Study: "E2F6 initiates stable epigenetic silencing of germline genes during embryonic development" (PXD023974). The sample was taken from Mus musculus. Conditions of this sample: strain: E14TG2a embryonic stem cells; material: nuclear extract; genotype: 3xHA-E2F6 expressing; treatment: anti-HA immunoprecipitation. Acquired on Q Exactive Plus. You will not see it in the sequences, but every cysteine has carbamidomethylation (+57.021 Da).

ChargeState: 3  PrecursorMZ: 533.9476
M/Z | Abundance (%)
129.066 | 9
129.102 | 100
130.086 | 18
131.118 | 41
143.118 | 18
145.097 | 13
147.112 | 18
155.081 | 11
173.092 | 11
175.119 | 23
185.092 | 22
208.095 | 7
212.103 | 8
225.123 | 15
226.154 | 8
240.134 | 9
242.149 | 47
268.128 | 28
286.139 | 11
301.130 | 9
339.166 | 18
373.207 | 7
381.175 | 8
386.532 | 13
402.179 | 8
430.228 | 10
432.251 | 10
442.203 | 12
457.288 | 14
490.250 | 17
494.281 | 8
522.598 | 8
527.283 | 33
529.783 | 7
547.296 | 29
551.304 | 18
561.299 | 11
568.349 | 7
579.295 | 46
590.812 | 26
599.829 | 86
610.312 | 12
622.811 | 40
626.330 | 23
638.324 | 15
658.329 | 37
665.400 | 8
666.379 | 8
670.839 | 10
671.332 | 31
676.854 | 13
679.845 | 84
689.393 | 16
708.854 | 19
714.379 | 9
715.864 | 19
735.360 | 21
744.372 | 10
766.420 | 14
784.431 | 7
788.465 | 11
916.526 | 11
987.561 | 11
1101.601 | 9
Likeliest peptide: LQCPNAQVKEKER, 99%
Modifications: only the fixed ones
Calculated mass: 1598.8199 Da
Precursor mass error: +0.7 ppm
From protein: Tetratricopeptide repeat protein 14 (Ttc14, Q9CSP9)
Location: 563-575
Protein's organism: Mus musculus
Neutral mass: 1598.821 Da
Order not fixed by the main ion series: L1-Q2, K11-E12
Explained peaks: y(1) (175.119), b(2)-NH3 (225.123), b(2) (242.149), b(3) (402.179), y(3) (432.251), y(8) 2+ (494.281), y(9) 2+ (551.304), y(4) (561.299), y(10) 2+ (599.829), y(11)-H2O 2+ (670.839), y(11)-NH3 2+ (671.332), y(11) 2+ (679.845), y(5) (689.393), y(12)-NH3 2+ (735.360), y(6) (788.465), y(7) (916.526), y(8) (987.561), y(9) (1101.601)